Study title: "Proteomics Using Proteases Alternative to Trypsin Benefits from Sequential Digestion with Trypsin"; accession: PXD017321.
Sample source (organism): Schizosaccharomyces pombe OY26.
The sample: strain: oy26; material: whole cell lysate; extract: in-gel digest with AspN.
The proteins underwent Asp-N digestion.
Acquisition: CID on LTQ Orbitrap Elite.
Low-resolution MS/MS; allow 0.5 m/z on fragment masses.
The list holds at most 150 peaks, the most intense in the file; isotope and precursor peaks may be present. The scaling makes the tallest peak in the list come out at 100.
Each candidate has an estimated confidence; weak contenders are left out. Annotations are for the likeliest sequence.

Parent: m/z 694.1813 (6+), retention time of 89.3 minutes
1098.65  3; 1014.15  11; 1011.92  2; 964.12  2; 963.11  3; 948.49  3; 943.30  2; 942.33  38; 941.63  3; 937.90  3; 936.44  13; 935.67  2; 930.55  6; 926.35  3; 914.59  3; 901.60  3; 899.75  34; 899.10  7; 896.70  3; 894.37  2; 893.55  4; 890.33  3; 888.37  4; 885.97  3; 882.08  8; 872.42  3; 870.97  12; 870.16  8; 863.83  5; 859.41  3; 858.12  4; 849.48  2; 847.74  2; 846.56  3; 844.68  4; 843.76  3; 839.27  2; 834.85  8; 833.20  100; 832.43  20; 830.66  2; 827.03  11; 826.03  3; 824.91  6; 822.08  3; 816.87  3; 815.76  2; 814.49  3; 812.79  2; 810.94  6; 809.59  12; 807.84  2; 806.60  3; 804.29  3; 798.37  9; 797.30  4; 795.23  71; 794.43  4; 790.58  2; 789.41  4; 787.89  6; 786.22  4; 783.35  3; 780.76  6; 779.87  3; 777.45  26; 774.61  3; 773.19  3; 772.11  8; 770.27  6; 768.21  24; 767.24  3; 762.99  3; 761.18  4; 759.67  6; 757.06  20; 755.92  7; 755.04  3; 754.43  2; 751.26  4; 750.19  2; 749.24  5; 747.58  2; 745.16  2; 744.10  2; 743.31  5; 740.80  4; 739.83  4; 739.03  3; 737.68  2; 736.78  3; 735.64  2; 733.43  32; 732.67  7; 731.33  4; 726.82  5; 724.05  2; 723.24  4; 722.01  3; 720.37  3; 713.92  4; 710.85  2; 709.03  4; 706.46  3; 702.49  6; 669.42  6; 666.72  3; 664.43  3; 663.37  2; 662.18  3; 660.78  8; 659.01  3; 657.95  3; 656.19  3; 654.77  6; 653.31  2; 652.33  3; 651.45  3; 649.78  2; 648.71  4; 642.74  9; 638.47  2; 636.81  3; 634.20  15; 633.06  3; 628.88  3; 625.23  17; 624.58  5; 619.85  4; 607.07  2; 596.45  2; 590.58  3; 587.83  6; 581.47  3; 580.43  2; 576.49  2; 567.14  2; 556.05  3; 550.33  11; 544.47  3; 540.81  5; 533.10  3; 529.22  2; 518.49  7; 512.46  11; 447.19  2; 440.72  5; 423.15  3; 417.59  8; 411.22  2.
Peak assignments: 634.20 -> b12^2, 733.43 -> b14^2, 795.23 -> y21^3, 870.16 -> y23^3, 936.44 -> b9
First choice: DKKN(deam)GAYTGENSAQSLIDAGITYTLTGHSERRTIFKES (very low, 35%) or DKKNGAYTGEN(deam)SAQSLIDAGITYTLTGHSERRTIFKES (very low, 10%) or DKKNGAYTGENSAQ(deam)SLIDAGITYTLTGHSERRTIFKES (very low, 5%) or none of these (low, 50%)
Precursor neutral mass: 4159.044 Da